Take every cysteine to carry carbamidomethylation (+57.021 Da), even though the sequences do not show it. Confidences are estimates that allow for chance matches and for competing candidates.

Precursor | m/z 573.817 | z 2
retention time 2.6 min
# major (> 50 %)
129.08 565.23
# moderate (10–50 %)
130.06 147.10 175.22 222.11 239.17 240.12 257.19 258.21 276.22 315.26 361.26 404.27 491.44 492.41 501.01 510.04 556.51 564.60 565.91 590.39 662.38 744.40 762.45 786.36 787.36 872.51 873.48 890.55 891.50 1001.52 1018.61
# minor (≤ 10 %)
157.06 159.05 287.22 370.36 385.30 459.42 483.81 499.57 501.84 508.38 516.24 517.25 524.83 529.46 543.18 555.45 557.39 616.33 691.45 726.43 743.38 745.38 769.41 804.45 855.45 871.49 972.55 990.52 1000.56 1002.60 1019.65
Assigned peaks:
129.08: y1-H2O
147.10: y1
159.05: imm(W)
239.17: b2-H2O
240.12: b2-NH3
257.19: b2
258.21: y2-H2O
276.22: y2
385.30: b3
404.27: y3
501.01: b8^2+ or y8-H2O^2+
510.04: y8^2+
557.39: b5
565.23: parent-H2O^2+
590.39: y4
691.45: y5
726.43: b6-NH3
743.38: b6
744.40: y6-H2O
762.45: y6
871.49: b7
872.51: y7-H2O
873.48: y7-NH3
890.55: y7
891.50: y7 isotope
972.55: a8
1000.56: b8
1001.52: y8-NH3
1002.60: y8-NH3 isotope
1018.61: y8
1019.65: y8 isotope
Best hit: KQQATWKEK [very strong]
Modifications: none; Theoretical neutral mass: 1145.6193 Da; Matched intensity: 57%; Bonds covered: 8 of 8; Protein match: Trigger factor (tig, P0A851); Neutral mass: 1145.619 Da

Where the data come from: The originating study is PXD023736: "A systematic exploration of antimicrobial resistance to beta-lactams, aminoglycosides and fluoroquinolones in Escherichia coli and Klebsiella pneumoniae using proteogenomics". Species of origin: Escherichia coli. Overnight Mueller-Hinton II broth cultures pelleted; lysis in deoxycholate buffer with heat and sonication, reduction, alkylation, acetone precipitation, trypsin digestion; nano-LC C18 90-min gradient, Orbitrap Fusion Lumos DDA, HCD with ion trap MS/MS. The protein sample was treated with trypsin for digestion. Recorded with HCD fragmentation (instrument: Orbitrap Fusion Lumos). Fragment tolerance: 0.5 m/z.